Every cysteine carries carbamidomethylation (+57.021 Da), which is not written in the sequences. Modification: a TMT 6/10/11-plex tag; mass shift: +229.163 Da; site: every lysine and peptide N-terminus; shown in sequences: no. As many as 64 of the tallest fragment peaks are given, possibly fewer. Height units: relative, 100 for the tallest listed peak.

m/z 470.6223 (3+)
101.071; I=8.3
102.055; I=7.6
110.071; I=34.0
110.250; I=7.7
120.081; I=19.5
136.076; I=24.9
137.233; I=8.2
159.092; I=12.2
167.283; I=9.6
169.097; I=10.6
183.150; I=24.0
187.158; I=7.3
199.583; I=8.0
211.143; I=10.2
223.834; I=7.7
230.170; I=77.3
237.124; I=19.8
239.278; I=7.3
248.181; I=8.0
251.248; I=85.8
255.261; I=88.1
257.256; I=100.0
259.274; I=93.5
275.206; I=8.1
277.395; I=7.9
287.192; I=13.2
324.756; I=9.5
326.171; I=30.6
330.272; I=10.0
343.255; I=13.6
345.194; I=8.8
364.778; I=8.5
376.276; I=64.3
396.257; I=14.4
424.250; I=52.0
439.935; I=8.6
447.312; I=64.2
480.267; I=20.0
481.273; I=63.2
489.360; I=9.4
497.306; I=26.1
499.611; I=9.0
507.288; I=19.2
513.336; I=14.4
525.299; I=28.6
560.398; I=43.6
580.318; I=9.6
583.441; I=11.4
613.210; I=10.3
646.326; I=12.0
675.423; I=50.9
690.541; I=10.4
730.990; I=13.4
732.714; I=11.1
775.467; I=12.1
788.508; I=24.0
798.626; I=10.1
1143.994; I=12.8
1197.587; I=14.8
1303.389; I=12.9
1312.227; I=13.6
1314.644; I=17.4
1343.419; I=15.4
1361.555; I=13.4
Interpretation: GHTPLDLAK (99%)
Modifications: only the fixed ones
Theoretical neutral mass: 1408.8444 Da
Precursor error: +0.5 ppm
Share of listed intensity explained: 36%
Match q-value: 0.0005
Protein match: Uncharacterized protein (MGAL_10B030424, A0A8B6HGL0)
Species: Mytilus galloprovincialis
Observed mass: 1408.845 Da
Residues whose order the peaks leave open: none
Matched peaks: 110.071 is immonium H, 230.170 is cleaved tag, 287.192 is b1, 326.171 is PLD internal, 376.276 is y1, 396.257 is a2, 424.250 is b2, 447.312 is y2, 497.306 is a3, 507.288 is b3-18, 525.299 is b3, 560.398 is y3, 675.423 is y4, 788.508 is y5

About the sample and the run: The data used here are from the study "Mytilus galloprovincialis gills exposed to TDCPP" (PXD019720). The sample analysed here came from Mytilus galloprovincialis. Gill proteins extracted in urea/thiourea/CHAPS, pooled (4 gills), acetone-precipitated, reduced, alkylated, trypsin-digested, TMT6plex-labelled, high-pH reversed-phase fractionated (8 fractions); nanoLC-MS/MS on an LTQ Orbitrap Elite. The peptides come from proteins digested with trypsin. Spectra from LTQ Orbitrap Elite.